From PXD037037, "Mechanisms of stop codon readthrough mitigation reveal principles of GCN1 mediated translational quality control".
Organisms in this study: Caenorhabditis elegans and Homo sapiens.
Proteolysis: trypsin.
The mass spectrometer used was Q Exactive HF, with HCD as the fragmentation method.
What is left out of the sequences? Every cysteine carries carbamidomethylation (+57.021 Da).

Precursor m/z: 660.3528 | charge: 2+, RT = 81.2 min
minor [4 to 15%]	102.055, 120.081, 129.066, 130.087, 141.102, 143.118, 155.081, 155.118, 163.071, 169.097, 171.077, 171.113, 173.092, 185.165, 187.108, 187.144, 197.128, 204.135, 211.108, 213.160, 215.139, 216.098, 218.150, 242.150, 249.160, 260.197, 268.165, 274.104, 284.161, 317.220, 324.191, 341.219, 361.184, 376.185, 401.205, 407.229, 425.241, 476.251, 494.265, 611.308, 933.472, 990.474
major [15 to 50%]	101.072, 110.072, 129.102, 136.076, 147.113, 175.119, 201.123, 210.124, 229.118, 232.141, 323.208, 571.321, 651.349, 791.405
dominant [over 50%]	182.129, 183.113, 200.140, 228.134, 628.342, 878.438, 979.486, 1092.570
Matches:
1. QVLTSYGPIEGR: confident
PTMs: none
Calculated mass: 1318.6881 Da
Error: +2.2 ppm
Explained intensity: 63%
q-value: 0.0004
Observed mass: 1318.691 Da
Order not fixed by the main ion series: Q1-V2, P8-I9
Interpreted peaks:
175.119: y1
232.141: y2
361.184: y3
571.321: y5
628.342: y6
791.405: y7
878.438: y8
979.486: y9
1092.570: y10
228.134: b2
341.219: b3
210.124: b2-18
211.108: b2-17
323.208: b3-18
324.191: b3-17
425.241: b4-17
101.072: a1
200.140: a2
651.349: precursor-18^2+
155.081: GP internal
185.165: VL-28 internal
187.144: LT-28 internal
197.128: LT-18 internal
213.160: VL internal
215.139: LT internal
268.165: GPI internal
102.055: immonium E
136.076: immonium Y